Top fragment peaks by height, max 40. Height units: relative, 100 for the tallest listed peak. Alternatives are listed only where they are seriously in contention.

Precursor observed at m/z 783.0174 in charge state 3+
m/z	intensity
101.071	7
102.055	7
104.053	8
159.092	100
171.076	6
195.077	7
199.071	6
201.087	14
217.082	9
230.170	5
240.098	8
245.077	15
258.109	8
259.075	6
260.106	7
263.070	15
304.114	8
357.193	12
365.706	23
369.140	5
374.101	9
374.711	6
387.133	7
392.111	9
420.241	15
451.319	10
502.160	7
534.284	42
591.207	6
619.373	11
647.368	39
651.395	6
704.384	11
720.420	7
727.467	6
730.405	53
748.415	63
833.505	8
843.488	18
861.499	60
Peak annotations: 420.241: b1 +(+304.21)-D, 534.284: b2 +N, 647.368: b3 +L, 748.415: b4 +T, 861.499: b5 +L, 201.087: y2-18, 591.207: y5-18, 730.405: b4-18, 843.488: b5-18, 619.373: a3, 720.420: a4, 833.505: a5, 217.082: DE-28 internal, 240.098: QE-18 internal, 245.077: DE internal, 258.109: QE internal, 260.106: MQ internal, 263.070: M(+15.99)D internal, 304.114: TSD internal, 374.101: M(+15.99)DE-18 internal, 392.111: M(+15.99)DE internal, 101.071: imm(Q), 102.055: imm(E), 104.053: imm(M), 159.092: imm(W)
Plausible peptides:
1. (+304.21)-DNLTLWTSDMQEQM(+15.99)DEA	0.60
2. (+304.21)-DNLTLWTSDM(+15.99)QEQMDEA	0.30
Positional isomers that this scan does not fully resolve.
Measured neutral mass: 2346.030 Da

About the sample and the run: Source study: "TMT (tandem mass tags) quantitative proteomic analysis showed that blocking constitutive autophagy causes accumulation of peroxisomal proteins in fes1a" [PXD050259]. Species: Arabidopsis thaliana. Enzyme used for proteolysis: trypsin. Instrument: Q Exactive HF, HCD.